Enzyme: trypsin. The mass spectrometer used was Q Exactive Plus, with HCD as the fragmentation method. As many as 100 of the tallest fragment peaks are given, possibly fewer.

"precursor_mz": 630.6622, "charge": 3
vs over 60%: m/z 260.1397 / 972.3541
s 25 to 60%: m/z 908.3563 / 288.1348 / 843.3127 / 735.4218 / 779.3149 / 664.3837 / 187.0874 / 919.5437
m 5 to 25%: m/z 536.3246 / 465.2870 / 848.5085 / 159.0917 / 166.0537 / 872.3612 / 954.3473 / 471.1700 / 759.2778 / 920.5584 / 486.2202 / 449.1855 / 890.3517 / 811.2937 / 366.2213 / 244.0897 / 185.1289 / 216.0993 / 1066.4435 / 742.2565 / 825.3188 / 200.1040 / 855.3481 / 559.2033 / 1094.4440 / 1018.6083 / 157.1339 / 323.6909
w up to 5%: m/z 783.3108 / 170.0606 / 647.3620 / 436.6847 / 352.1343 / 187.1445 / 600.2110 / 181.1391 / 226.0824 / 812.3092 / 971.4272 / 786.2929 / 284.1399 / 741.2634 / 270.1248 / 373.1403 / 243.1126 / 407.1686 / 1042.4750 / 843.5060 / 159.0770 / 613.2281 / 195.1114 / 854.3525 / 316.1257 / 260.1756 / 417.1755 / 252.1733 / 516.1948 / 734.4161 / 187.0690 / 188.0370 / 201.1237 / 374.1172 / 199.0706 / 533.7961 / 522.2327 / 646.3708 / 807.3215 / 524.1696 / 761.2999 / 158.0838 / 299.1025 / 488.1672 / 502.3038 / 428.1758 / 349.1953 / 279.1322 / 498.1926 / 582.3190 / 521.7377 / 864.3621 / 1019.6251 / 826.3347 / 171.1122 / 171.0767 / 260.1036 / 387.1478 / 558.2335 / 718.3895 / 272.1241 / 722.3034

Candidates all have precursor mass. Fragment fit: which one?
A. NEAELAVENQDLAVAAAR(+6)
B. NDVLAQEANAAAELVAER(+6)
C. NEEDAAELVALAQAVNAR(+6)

Answer: C
b and y ions with a match: 4 for A, 1 for B and 18 for C.

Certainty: 0.99
Annotated peaks: 181.1391 y1, 252.1733 y2, 366.2213 y3, 465.2870 y4, 536.3246 y5, 664.3837 y6, 735.4218 y7, 848.5085 y8, 919.5437 y9, 1018.6083 y10, 244.0897 b2, 373.1403 b3, 488.1672 b4, 559.2033 b5, 759.2778 b7, 872.3612 b8, 971.4272 b9, 1042.4750 b10, 349.1953 y3-NH3, 647.3620 y6-NH3, 718.3895 y7-NH3, 226.0824 b2-H2O, 741.2634 b7-H2O, 742.2565 b7-NH3, 854.3525 b8-H2O, 855.3481 b8-NH3, 216.0993 a2, 272.1241 internal AAE, 374.1172 internal EED